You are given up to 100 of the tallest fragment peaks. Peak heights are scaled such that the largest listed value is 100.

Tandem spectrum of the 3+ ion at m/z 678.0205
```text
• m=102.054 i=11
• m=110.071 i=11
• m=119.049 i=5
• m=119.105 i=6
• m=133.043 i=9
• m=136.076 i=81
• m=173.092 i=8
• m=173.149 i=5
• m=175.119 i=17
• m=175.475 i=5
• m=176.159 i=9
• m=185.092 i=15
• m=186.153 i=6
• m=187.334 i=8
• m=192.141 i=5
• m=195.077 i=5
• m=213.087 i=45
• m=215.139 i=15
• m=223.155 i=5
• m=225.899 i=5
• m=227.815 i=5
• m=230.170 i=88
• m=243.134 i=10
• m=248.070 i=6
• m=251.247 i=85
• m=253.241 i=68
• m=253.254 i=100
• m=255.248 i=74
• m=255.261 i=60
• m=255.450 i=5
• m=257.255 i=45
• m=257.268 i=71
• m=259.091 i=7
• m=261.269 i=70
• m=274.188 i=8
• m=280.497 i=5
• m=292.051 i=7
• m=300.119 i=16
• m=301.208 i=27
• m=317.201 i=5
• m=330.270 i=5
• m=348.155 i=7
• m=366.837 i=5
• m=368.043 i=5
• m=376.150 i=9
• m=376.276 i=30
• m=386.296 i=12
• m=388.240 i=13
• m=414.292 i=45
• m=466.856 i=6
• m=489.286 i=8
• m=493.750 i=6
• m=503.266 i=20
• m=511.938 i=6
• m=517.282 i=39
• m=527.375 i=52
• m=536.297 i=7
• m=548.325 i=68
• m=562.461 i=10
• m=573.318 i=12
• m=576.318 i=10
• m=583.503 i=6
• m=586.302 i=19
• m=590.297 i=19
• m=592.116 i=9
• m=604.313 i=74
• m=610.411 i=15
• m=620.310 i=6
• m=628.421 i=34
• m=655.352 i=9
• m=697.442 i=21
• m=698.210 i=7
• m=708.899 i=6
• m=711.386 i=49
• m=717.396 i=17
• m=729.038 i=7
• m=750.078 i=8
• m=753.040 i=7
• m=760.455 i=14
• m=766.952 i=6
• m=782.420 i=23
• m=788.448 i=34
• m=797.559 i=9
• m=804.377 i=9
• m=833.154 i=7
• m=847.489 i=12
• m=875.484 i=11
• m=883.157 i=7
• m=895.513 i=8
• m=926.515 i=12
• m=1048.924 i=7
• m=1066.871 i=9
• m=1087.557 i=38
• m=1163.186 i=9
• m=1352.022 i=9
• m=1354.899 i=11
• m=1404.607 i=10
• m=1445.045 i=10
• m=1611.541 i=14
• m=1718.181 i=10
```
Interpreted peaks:
| m/z | ion |
|---|---|
| 376.276 | y(1) +K(tmt) |
| 548.325 | y(3) +GD |
| 711.386 | y(4) +Y |
| 782.420 | y(5) +A |
| 1404.607 | y(10) |
| 301.208 | b(1) +(tmt)-A |
| 414.292 | b(2) +I |
| 527.375 | b(3) +L |
| 628.421 | b(4) +T |
| 788.448 | b(5) +C(cam) |
| 875.484 | b(6) +S |
| 1087.557 | b(8) +PD |
| 610.411 | b(4)-H2O |
| 386.296 | a(2) |
| 760.455 | a(5) |
| 847.489 | a(6) |
| 300.119 | int(SPD) |
| 376.150 | int(PDY) |
| 133.043 | imm. C(cam) |
| 136.076 | imm. Y |
| 230.170 | intact tag |
Match: (tmt)-AILTC(cam)SPDYAYGDK(tmt)
Reliability: very strong
Precursor error: +0.4 ppm; Share of listed intensity explained: 34%; Protein's organism: Mytilus galloprovincialis; Neutral mass: 2031.040 Da; Residues whose order the peaks leave open: P7-D8, G12-D13

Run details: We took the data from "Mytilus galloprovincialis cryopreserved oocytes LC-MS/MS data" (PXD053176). Sample species: Mytilus galloprovincialis. Protein extraction, acetone precipitation, TCEP reduction, iodoacetamide alkylation, trypsin digestion, TMT10plex labelling, multiplexing and pre-fractionation into 8 fractions; LC-ESI-MS/MS on an LTQ Orbitrap Elite. Sample details: material: oocytes; multiplexed conditions: seawater control, DMSO 1.5 M, ethylene glycol 1.5 M, each cryoprotectant with flash freezing or monitored slow freezing; fraction: 4. Digested with trypsin. The mass spectrometer used for acquisition was LTQ Orbitrap Elite.